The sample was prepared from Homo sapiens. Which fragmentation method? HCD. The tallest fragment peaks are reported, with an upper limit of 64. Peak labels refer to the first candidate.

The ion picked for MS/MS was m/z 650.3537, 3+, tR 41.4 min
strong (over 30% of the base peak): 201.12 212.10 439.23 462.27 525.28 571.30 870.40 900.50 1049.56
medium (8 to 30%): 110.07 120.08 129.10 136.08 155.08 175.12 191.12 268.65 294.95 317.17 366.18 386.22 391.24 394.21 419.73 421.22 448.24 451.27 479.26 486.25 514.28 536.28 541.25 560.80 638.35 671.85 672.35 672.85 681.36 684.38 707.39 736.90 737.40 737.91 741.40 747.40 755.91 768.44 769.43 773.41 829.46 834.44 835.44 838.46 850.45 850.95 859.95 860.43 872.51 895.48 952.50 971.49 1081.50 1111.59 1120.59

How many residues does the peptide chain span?
23 amino acid residues.

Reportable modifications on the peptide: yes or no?
No.

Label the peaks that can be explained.
y1 +R at 175.12; y4 +PGG at 386.22; y6 +GA at 514.28; y7 +G at 571.30; y8 +L at 684.38; y9 +G at 741.40; y10 +P at 838.46; y10++ at 419.73; y11 +G at 895.48; y11++ at 448.24; y12 +G at 952.50; y13 +P at 1049.56; y13++ at 525.28; y14 +A at 1120.59; y14++ at 560.80; y17++ +PPV at 707.39; y18++ +P at 755.91; b5 at 439.23; b6 +P at 536.28; b9 +PPV at 829.46; b10 +A at 900.50; b13 +PGG at 1111.59; y18-NH3++ at 747.40; b5-H2O at 421.22; a10 at 872.51; int GP at 155.08; int GGP at 212.10; int PGGPG at 366.18; int PVPP at 391.24; int PPPVA at 462.27; int PVAPGG at 479.26

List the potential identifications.
#1 QGGPVPPPVAPGGPGLGGAPGGR (prob. 99%)

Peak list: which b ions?
b5, b6, b9, b10 and b13.

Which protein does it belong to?
MAP kinase-activated protein kinase 3 (MAPKAPK3, Q16644), residues 9 to 31.

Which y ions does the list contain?
y1, y4, y6, y7, y8, y9, y10, y11, y12, y13, y14, y17 and y18.

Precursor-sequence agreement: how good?
Using the theoretical m/z of 650.3499, one obtains an error of +5.8 ppm.